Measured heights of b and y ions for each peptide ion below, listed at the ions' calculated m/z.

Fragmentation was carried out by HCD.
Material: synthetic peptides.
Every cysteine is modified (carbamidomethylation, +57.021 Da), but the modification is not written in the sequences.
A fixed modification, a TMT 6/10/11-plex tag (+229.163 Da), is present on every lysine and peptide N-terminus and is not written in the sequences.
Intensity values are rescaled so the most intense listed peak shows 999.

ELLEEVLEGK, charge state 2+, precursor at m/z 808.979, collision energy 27
359.213[390] b1; 376.276[140] y1; 433.297[999] y2; 472.297[390] b2; 562.340[450] y3; 585.381[430] b3
675.424[509] y4; 714.424[430] b4; 774.492[380] y5; 843.466[450] b5; 903.535[360] y6; 942.535[490] b6
1032.578[380] y7; 1055.619[340] b7; 1145.661[330] y8; 1184.661[659] b8; 1241.683[90] b9; 1258.746[300] y9

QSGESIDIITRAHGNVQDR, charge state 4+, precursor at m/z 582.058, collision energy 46
175.119[699] y1; 290.146[60] y2; 358.229[440] b1; 413.202[80] y7(2+); 418.204[70] y3; 445.261[320] b2
448.720[20] y8(2+); 502.282[539] b3; 517.273[90] y4; 526.771[40] y9(2+); 577.295[140] y10(2+); 631.325[999] b4
633.837[300] y11(2+); 688.337[340] y6; 690.379[529] y12(2+); 718.357[569] b5; 747.892[290] y13(2+); 804.434[40] y14(2+)
825.396[160] y7; 831.441[20] b6; 896.433[170] y8; 946.468[180] b7

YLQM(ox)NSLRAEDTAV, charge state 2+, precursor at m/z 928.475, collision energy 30
189.123[50] y2; 393.234[649] b1; 506.318[400] b2; 626.339[150] b8(2+); 634.376[250] b3; 726.379[150] b10(2+)
761.379[100] y7; 781.412[50] b4; 783.893[999] b11(2+); 834.417[150] b12(2+); 869.935[250] b13(2+); 874.463[150] y8
1075.538[50] y10; 1463.716[50] y13

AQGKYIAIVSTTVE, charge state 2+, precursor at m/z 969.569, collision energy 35
148.060[30] y1; 247.129[70] y2; 301.207[60] b1; 348.177[10] y3; 429.266[40] b2; 595.869[999] b7(2+)
652.411[999] b8(2+); 701.945[659] b9(2+); 745.461[340] b10(2+); 795.985[60] b11(2+); 843.545[30] b4; 846.508[50] b12(2+)
1006.609[40] b5; 1119.693[40] b6; 1190.730[70] b7; 1303.814[50] b8; 1402.882[30] b9